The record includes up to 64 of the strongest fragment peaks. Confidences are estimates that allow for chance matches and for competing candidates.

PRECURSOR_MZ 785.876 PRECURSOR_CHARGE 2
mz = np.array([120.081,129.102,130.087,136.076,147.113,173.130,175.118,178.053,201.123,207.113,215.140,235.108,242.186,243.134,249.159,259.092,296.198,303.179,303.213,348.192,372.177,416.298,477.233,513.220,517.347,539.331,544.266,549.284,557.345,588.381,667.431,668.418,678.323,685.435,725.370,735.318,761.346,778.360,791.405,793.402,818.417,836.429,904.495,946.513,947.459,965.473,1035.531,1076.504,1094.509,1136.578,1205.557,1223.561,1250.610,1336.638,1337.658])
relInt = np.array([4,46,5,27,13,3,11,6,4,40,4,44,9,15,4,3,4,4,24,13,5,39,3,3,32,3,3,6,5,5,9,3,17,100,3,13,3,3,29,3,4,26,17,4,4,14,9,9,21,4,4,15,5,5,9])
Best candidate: AYLEEEC(+47.98)PATLRK, 90%
Modified residues: trioxidation on C7
Molecular formula: C66H107N17O25S
Bonds covered: 11 of 12
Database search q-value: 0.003
Protein match: Zinc-alpha-2-glycoprotein (AZGP1, P25311)
Residues: 180-192
Protein's organism: Homo sapiens
Neutral mass: 1569.737 Da
Residues whose order the peaks leave open: A1-Y2
Fragment assignments: 129.102 y1-H2O; 130.087 y1-NH3; 136.076 imm Y; 147.113 y1; 207.113 a2; 215.140 internal TL; 235.108 b2; 243.134 internal LE; 259.092 internal EE; 303.213 y2; 348.192 b3; 372.177 internal LEE; 416.298 y3; 477.233 b4; 517.347 y4; 539.331 internal PATLR; 588.381 y5; 667.431 y6-H2O; 685.435 y6; 735.318 b6; 818.417 y7-H2O; 836.429 y7; 947.459 y8-H2O; 965.473 y8; 1076.504 y9-H2O; 1094.509 y9; 1205.557 y10-H2O; 1223.561 y10; 1336.638 y11

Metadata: The sample was taken from Homo sapiens. Conditions of this sample: material: depleted plasma; treatment: adalimumab; clinical group: axial spondyloarthritis, non-responder. enzyme=trypsin. The peptides were measured on Q Exactive HF.